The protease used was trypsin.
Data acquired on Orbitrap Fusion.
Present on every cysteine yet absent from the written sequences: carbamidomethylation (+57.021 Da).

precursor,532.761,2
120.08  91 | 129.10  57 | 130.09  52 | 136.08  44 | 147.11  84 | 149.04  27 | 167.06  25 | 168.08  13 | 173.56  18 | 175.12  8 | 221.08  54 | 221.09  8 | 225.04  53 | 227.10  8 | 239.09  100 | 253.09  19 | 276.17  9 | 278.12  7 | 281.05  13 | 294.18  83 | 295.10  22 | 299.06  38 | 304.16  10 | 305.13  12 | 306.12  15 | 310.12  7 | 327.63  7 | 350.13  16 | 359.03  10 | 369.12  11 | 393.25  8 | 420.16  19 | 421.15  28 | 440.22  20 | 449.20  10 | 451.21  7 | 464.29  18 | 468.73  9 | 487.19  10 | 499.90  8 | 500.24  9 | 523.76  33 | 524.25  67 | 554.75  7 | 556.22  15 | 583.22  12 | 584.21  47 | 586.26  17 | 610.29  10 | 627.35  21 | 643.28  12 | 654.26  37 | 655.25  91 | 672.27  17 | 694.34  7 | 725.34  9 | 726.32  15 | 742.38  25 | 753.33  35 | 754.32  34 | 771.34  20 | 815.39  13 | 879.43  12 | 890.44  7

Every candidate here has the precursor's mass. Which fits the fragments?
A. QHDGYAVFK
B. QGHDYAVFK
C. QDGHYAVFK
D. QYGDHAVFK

Answer: B, QGHDYAVFK. Compare the matched b and y ions: 8 for A, 11 for B, 8 for C and 7 for D.

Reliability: 99%
Annotated peaks:
120.08 immonium F
655.25 b6-NH3
147.11 y1
294.18 y2
524.25 prec-NH3++
129.10 y1-H2O
130.09 y1-NH3
584.21 b5-NH3
136.08 immonium Y
654.26 b6-H2O
753.33 b7-H2O
754.32 b7-NH3
523.76 prec-H2O++
421.15 b4-NH3
742.38 y6
627.35 y5
771.34 b7
440.22 y7++
420.16 b4-H2O
253.09 HD internal
464.29 y4
672.27 b6
350.13 DYA internal
306.12 b3-NH3
168.08 b2-H2O
583.22 b5-H2O
879.43 y7
305.13 b3-H2O
487.19 HDYA internal
449.20 DYAV internal
276.17 y2-H2O
468.73 y8++
393.25 y3
327.63 b6-H2O++
310.12 GHD internal